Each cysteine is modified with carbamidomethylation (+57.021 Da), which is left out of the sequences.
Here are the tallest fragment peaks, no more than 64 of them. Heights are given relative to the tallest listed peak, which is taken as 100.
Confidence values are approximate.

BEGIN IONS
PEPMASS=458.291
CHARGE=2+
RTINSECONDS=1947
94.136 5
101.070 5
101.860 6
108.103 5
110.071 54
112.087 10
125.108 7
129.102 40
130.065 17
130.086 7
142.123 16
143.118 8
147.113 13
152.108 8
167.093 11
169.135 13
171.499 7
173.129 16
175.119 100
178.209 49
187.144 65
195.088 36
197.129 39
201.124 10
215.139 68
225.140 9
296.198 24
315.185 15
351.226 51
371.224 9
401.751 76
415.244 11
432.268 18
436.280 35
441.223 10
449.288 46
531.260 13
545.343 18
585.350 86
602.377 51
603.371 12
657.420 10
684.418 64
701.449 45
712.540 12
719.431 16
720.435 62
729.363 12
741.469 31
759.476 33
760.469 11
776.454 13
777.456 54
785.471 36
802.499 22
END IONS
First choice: LTVGLTRR
Assignment confidence: 0.99
Mods: none | Theoretical neutral mass: 914.5661 Da | Bond coverage: 7 of 7 | Neutral mass: 914.567 Da
Identified fragments: imm. R-17 = 112.087, int TV-28 = 173.129, y1 = 175.119, a2 = 187.144, b2-18 = 197.129, int TV = 201.124, b2 = 215.139, b3-18 = 296.198, y6^2+ = 351.226, b4 = 371.224, y7^2+ = 401.751, y3-17 = 415.244, y3 = 432.268, prec-18^2+ = 449.288, y4 = 545.343, b6 = 585.350, y5 = 602.377, y6-17 = 684.418, y6 = 701.449, b7 = 741.469, y7-17 = 785.471, y7 = 802.499

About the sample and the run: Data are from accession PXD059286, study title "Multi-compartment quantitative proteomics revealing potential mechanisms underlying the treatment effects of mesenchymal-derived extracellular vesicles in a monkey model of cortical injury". Origin (species): Macaca mulatta. Sample details: material: depleted plasma; health: cortical injury of primary motor cortex; time: 14 days after injury (before second infusion). The enzyme used for digestion was trypsin. Fragmentation by HCD; spectra measured on Orbitrap Fusion Lumos.